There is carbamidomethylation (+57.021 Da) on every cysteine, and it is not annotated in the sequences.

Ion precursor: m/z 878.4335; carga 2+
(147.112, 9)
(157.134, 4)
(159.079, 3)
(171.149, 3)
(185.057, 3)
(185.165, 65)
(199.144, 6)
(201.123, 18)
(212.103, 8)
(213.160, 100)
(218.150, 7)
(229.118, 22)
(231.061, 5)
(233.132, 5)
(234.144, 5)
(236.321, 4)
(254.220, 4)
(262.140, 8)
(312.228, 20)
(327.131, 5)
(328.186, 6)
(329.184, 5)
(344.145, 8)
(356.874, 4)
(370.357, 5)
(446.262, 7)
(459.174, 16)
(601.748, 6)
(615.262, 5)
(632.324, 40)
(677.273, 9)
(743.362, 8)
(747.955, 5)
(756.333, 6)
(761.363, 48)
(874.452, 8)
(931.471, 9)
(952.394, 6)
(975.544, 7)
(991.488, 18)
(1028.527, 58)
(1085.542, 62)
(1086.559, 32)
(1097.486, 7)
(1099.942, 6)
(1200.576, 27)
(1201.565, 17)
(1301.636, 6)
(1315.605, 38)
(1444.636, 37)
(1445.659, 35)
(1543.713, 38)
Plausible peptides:
1. IVVEDN(deam)GPGIEGEDLAK - firm
Mods: deamidation on N6
Chemical formula: C75H122N18O30
Calculated monoisotopic mass: 1754.8574 Da
Precursor mass error: -2.8 ppm
Intensity explained: 76%
Protein's organism: Bdellovibrio bacteriovorus
Observed mass: 1754.852 Da
Ion assignments:
(147.112, 9) = y1
(157.134, 4) = ?
(159.079, 3) = ?
(171.149, 3) = int. VV-28
(185.057, 3) = ?
(185.165, 65) = a2
(199.144, 6) = int. VV
(201.123, 18) = y2-17
(212.103, 8) = int. GPG
(213.160, 100) = b2
(218.150, 7) = y2
(229.118, 22) = int. VE
(231.061, 5) = int. DN(deam)
(233.132, 5) = ?
(234.144, 5) = ?
(236.321, 4) = ?
(254.220, 4) = ?
(262.140, 8) = ?
(312.228, 20) = b3
(327.131, 5) = int. N(deam)GPG
(328.186, 6) = int. VVE
(329.184, 5) = ?
(344.145, 8) = int. VED
(356.874, 4) = ?
(370.357, 5) = ?
(446.262, 7) = y4
(459.174, 16) = int. VEDN(deam)
(601.748, 6) = ?
(615.262, 5) = ?
(632.324, 40) = y6
(677.273, 9) = ?
(743.362, 8) = y7-18
(747.955, 5) = ?
(756.333, 6) = ?
(761.363, 48) = y7
(874.452, 8) = y8
(931.471, 9) = y9
(952.394, 6) = ?
(975.544, 7) = ?
(991.488, 18) = ?
(1028.527, 58) = y10
(1085.542, 62) = y11
(1086.559, 32) = ?
(1097.486, 7) = ?
(1099.942, 6) = ?
(1200.576, 27) = y12
(1201.565, 17) = ?
(1301.636, 6) = ?
(1315.605, 38) = y13
(1444.636, 37) = y14
(1445.659, 35) = ?
(1543.713, 38) = y15

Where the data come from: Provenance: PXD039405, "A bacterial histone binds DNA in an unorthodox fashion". The sample: organism: Bdellovibrio bacteriovorus; material: cells; extract: whole cell extract; method: Q Exactive, HCD, 120 min gradient. Digestion protease: trypsin. Fragmentation was carried out by HCD.